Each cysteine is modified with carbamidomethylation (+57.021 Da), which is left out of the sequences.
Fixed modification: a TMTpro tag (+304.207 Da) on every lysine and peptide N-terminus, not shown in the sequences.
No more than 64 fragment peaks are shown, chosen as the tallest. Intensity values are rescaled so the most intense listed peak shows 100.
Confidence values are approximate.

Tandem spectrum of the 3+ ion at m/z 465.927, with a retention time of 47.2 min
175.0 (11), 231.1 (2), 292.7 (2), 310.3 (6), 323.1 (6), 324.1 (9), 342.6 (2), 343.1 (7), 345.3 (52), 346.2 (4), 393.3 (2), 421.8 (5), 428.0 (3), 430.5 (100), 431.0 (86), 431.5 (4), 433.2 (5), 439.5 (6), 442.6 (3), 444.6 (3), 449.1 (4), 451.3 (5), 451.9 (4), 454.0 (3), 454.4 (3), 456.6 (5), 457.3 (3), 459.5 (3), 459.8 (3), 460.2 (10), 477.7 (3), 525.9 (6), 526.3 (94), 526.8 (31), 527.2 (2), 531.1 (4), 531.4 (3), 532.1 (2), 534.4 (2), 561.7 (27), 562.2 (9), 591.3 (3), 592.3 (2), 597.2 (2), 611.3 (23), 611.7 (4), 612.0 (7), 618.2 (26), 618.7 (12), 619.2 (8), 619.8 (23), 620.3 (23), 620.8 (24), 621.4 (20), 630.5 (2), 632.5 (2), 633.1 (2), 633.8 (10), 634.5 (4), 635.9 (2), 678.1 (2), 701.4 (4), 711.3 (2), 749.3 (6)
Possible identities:
* RGEAFADAVR (confidence 99%)
Formula: C54[13C]7H99N17[15N]2O18
Theoretical neutral mass: 1394.7591 Da
Bond coverage: 6 of 9
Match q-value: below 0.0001
From protein: UDP-N-acetylmuramoylalanine--D-glutamate ligase (murD, A0ABY3WXR9)
Position in protein: 467-476
Organism: Streptomyces formicae
Residues the ladder does not order: R1-E3, A4-F5
Fragment ions:
| m/z | ion |
|---|---|
| 526.3 | b7^2 |
| 345.3 | y3 |
| 561.7 | b8^2 |
| 611.3 | b9^2 |
| 175.0 | y1 |
| 460.2 | y4 |
| 324.1 | b3^2 |
| 749.3 | y7 |
| 531.1 | y5 |

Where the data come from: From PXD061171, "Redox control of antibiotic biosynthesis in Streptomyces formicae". The sample analysed here came from Streptomyces formicae. Sample details: material: whole-cell biomass; medium: SFM agar; time: 5 days growth. Enzyme: trypsin. Setup: Orbitrap Eclipse, CID. The fragment scans are low resolution (about ±0.5 m/z).